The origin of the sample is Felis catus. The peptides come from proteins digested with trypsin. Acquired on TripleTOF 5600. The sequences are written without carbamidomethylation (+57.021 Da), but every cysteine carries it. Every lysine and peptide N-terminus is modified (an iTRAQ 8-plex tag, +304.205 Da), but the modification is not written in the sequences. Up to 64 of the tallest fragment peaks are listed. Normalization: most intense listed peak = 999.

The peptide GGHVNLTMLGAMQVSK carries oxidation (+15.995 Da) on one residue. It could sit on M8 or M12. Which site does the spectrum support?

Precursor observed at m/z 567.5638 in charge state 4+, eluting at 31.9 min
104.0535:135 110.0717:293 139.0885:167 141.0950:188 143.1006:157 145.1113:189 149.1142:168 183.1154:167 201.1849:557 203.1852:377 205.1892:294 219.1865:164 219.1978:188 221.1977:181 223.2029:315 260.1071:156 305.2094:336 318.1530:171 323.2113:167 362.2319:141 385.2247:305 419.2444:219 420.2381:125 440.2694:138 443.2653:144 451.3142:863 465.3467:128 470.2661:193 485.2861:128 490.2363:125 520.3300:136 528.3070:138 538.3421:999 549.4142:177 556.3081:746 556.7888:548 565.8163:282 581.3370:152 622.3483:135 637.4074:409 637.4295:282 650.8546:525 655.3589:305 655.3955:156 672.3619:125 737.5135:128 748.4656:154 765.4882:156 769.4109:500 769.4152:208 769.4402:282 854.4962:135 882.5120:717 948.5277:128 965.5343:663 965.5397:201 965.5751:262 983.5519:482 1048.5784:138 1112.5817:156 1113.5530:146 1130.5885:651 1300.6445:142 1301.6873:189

The signal assigned to b9^2+ at 622.3483, b10^2+ at 650.8546 and b8 at 1130.5885 is compatible with M8 and not with M12. The peptide is GGHVNLTM[+15.9949]LGAMQVSK; the site is M8.

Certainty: 99%
Fragment annotation: [(104.0535, "Imm-M"), (110.0717, "Imm-H"), (260.1071, "internal MQ"), (305.2094, "whole tag"), (362.2319, "b1"), (451.3142, "y1"), (520.3300, "y2-H2O"), (538.3421, "y2"), (556.3081, "b3"), (556.7888, "b8-H2O^2+"), (622.3483, "b9^2+"), (637.4295, "y3"), (650.8546, "b10^2+"), (655.3955, "b4"), (748.4656, "y4-NH3"), (765.4882, "y4"), (769.4152, "b5"), (882.5120, "b6"), (965.5397, "b7-H2O"), (983.5519, "b7"), (1112.5817, "b8-H2O"), (1113.5530, "b8-NH3"), (1130.5885, "b8")]